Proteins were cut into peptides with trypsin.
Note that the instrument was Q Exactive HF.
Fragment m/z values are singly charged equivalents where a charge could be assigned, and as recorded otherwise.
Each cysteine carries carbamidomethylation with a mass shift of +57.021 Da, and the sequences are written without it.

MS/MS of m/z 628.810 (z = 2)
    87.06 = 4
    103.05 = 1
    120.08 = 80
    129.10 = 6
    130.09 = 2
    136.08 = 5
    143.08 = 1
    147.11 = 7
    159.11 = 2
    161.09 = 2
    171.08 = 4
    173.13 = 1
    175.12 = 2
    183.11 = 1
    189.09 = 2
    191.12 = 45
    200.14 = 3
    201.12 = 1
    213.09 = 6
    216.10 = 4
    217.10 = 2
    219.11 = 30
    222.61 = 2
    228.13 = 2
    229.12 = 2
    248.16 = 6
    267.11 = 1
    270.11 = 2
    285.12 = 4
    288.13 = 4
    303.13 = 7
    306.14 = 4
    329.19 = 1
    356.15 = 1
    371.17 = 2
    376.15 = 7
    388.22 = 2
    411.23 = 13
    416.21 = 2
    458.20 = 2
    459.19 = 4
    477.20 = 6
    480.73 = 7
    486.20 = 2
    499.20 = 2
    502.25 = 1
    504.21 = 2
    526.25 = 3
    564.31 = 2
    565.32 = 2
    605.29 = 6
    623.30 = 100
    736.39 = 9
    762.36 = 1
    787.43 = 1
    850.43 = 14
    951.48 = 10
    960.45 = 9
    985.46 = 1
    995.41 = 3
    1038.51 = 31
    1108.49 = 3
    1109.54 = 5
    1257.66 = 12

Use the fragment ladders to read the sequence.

The precursor, m/z 628.810 with charge state 2+, has neutral mass 1255.605 Da.

The y ions, taken from the C-terminus, build up from water plus a proton (19.018):
y1 147.11: +128.09 = K
y2 248.16: +101.05 = T
y3 411.23: +163.07 = Y
y4 526.25: +115.02 = D
y5 623.30: +97.05 = P
y6 736.39: +113.09 = L/I
y7 850.43: +114.04 = N
y8 951.48: +101.05 = T
y9 1038.51: +87.03 = S
y10 1109.54: +71.03 = A
Between the last y ion and the whole peptide (MH+): 147.07 = F

From the N-terminus, the b series, with one proton (1.007) as its origin:
b2 219.11: +218.10 = perhaps A + F (order unknown)
b3 306.14: +87.03 = S

The matched peptide reads FASTNIPDYTK and has a calculated mass of 1255.608 Da. The steps do not tell L from I, so the letters chosen there are not shown by the ladders.

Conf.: firm
Assigned peaks: 623.30 y5+, 120.08 immonium F, 191.12 a2+, 1038.51 y9+, 219.11 b2+, 850.43 y7+, 411.23 y3+, 951.48 y8+, 736.39 y6+, 376.15 internal PDY, 147.11 y1+, 303.13 internal STN, 248.16 y2+, 129.10 y1-H2O+, 477.20 internal PDYT, 605.29 y5-H2O+, 213.09 internal PD, 1109.54 y10+, 136.08 immonium Y, 306.14 b3+, 87.06 immonium N, 216.10 internal TN, 288.13 b3-H2O+, 285.12 internal STN-H2O, 171.08 internal ST-H2O, 526.25 y4+, 200.14 internal NI-CO, 130.09 y1-NH3+, 189.09 internal ST, 161.09 internal ST-CO, 228.13 internal NI, 416.21 internal STNI, 504.21 b5-NH3+